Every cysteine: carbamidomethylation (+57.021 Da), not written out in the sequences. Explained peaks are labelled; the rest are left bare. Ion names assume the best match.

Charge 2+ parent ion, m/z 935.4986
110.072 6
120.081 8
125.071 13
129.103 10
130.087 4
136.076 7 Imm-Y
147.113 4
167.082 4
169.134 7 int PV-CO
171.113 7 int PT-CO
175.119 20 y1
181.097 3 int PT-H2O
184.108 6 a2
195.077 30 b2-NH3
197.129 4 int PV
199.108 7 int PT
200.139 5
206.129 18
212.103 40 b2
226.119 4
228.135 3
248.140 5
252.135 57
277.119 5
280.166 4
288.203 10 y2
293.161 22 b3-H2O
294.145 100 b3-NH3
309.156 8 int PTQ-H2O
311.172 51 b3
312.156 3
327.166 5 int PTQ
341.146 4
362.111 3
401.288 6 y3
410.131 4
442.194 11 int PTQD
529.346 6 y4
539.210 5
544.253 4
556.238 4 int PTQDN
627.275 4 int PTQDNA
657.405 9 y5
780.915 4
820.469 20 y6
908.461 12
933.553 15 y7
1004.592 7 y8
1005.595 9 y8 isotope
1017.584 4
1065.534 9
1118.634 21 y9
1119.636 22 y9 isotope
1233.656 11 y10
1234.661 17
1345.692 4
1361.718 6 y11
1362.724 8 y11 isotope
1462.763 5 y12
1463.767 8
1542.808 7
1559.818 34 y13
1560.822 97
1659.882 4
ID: NPVPTQDNALYQQLLR 0.99
Modifications: none; Molecular formula: C82H132N24O26; Monoisotopic mass: 1868.9745 Da; Intensity explained: 61%; Protein match: Chloride intracellular channel protein 3 (Clic3, Q9D7P7); Taxon: Mus musculus; Order not fixed by the main ion series: N1-P2

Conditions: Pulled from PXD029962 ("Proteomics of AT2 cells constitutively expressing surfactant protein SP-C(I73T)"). The sample material stems from Mus musculus. Proteolysis was carried out with trypsin. The mass spectrometer used was Q Exactive HF, with HCD as the fragmentation method.